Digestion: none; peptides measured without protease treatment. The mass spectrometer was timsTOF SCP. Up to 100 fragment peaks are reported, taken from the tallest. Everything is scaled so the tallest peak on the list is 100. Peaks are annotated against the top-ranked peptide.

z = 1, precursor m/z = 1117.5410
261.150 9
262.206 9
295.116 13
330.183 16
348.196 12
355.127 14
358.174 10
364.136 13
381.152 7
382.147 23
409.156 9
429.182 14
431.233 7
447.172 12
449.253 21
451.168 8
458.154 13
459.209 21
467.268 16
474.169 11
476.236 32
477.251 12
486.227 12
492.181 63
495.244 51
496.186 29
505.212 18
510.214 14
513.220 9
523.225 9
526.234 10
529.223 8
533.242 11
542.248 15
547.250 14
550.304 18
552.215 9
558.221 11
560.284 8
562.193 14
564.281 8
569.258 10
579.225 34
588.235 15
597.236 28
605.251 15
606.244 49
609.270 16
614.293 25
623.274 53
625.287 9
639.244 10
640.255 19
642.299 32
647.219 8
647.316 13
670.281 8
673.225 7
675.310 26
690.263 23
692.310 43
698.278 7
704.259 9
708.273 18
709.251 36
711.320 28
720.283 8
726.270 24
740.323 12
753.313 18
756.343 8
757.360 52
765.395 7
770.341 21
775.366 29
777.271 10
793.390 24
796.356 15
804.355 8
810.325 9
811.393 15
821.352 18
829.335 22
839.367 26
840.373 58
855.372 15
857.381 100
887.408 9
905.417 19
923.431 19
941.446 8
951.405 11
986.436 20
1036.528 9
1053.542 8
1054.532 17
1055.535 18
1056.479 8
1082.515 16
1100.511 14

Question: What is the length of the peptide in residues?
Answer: 9 residues long.

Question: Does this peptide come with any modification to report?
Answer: Yes. Present: oxidation on M5.

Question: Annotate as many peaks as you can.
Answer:
* 476.236 = y4
* 623.274 = y5
* 770.341 = y6
* 348.196 = b3
* 642.299 = b5
* 756.343 = b6
* 857.381 = b7
* 986.436 = b8
* 459.209 = y4-NH3
* 606.244 = y5-NH3
* 753.313 = y6-NH3
* 477.251 = b4-H2O
* 793.390 = b7-CH4SO
* 839.367 = b7-H2O
* 840.373 = b7-NH3
* 1053.542 = prec-CH4SO
* 1100.511 = prec-NH3
* 364.136 = int. SFM(+15.99)-H2O
* 382.147 = int. SFM(+15.99)
* 409.156 = int. FM(+15.99)N
* 492.181 = int. M(+15.99)NTE
* 496.186 = int. SFM(+15.99)N

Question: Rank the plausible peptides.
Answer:
#1 FLSFM(+15.99)NTEL | 98%

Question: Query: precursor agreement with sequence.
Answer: A theoretical m/z of 1117.5234 puts the error at +15.7 ppm.

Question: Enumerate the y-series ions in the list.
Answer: y4, y5 and y6.

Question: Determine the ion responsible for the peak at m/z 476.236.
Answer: It is y4 at m/z 476.236: the last 4 residues (NTEL), charge 1+.